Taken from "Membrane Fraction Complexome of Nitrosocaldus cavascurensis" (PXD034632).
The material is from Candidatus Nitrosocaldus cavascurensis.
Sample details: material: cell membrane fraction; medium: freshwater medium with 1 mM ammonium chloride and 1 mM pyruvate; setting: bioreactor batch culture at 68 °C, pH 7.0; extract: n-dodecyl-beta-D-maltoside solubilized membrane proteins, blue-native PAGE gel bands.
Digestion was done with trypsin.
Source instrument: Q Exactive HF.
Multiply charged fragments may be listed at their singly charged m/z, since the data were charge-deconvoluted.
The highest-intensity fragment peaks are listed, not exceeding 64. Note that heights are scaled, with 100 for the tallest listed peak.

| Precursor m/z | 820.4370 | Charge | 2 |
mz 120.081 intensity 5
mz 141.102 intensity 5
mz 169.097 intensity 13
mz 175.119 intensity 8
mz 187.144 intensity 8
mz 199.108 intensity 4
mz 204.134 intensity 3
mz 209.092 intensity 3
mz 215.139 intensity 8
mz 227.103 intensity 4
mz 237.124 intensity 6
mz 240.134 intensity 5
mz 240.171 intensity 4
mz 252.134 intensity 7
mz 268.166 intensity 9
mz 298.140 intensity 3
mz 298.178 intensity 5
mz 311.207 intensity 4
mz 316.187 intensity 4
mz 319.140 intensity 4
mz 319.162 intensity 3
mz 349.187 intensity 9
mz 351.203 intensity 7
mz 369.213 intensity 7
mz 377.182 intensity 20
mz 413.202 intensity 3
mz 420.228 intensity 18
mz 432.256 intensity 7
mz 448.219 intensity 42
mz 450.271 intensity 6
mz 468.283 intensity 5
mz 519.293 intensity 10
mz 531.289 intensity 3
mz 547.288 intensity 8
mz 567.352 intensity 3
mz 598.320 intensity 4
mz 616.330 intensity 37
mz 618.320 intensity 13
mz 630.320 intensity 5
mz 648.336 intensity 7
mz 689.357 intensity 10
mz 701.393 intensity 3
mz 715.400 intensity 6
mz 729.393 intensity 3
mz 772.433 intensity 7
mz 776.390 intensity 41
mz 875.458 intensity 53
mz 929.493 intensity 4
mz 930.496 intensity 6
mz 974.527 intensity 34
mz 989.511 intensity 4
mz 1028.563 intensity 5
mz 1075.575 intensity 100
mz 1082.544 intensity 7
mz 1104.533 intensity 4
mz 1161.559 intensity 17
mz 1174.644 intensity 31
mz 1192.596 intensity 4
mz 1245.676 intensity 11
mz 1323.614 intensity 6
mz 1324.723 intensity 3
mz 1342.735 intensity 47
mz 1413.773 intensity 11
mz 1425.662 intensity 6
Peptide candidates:
* EPAPAVTVVSAGEGSLR | almost certain, 99%
Molecular formula: C70H118N20O25
Calculated monoisotopic mass: 1638.8577 Da
Precursor mass error: +1.1 ppm
Cleavages seen: 12 of 16
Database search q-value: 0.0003
Source protein: Uncharacterized protein (NCAV_1162, A0A2K5ARU7)
Position in protein: 243-259
Assignments: {"y1+": 175.119, "y4+": 432.256, "y6+": 618.320, "y7+": 689.357, "y8+": 776.390, "y9+": 875.458, "y10+": 974.527, "y11+": 1075.575, "y12+": 1174.644, "y13+": 1245.676, "y14+": 1342.735, "y15+": 1413.773, "b2+": 227.103, "b3+": 298.140, "y14-H2O+": 1324.723, "b2-H2O+": 209.092, "b4-H2O+": 377.182, "b5-H2O+": 448.219, "b6-H2O+": 547.288, "b7-H2O+": 648.336, "a2+": 199.108, "int(PA-CO)": 141.102, "int(PA)": 169.097, "int(APA)": 240.134, "int(PAV)": 268.166, "int(PAVT)": 369.213, "int(PAVTV)": 468.283, "int(PAVTVV)": 567.352}